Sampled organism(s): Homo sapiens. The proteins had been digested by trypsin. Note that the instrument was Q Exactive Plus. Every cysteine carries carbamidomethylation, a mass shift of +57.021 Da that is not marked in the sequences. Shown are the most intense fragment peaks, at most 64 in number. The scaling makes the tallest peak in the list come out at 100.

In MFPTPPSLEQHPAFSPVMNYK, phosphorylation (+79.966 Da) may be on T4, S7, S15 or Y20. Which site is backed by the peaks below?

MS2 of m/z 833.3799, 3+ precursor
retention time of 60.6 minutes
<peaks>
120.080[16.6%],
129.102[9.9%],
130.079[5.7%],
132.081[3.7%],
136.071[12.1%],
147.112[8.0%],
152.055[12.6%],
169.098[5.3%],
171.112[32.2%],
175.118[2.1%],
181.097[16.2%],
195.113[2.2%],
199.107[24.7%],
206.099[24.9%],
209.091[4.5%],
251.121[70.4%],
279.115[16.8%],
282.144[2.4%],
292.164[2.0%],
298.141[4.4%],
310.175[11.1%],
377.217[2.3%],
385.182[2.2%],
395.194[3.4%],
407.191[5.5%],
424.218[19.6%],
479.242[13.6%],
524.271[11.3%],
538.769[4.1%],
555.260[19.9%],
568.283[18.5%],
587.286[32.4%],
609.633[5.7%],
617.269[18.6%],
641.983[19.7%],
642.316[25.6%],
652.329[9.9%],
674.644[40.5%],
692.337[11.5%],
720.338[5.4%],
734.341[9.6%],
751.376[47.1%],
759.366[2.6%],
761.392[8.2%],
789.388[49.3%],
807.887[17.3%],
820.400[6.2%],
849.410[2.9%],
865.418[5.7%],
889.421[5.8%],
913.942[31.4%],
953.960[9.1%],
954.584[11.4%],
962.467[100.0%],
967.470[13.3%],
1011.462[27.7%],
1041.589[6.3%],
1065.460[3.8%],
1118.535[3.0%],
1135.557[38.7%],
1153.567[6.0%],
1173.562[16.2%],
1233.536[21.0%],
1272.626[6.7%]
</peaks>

Placement on S15 fits y3 at 424.218, y4 at 555.260 and y6 at 751.376; placement on Y20 does not. Evidence: y10++ at 617.269 and y10 at 1233.536. Fits S15. Does not fit S7. The evidence from y10++ at 617.269, y17++ at 1011.462 and y10 at 1233.536 fits S15 and not T4. site: S15 | peptide: MFPTPPSLEQHPAFS[Phospho]PVMNYK.

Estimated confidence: 99%
Fragment assignments: y1 (147.112), y2 (310.175), y3 (424.218), y4 (555.260), y6 (751.376), y10 (1233.536), y10++ (617.269), y17++ (1011.462), b2 (279.115), y1-H2O (129.102), y2-H2O (292.164), y3-NH3 (407.191), y7-H3PO4 (820.400), y8-H3PO4 (967.470), y10-H3PO4 (1135.557), y10-H3PO4++ (568.283), y11-H3PO4 (1272.626), y15-H3PO4++ (865.418), y16-H3PO4++ (913.942), y17-H3PO4++ (962.467), a2 (251.121), int PA (169.098), int PT-CO (171.112), int PT-H2O (181.097), int PP (195.113), int PT (199.107), int PPS (282.144), int PPSLE (524.271), int PPSLEQ (652.329), int PSLEQH (692.337), imm(F) (120.080)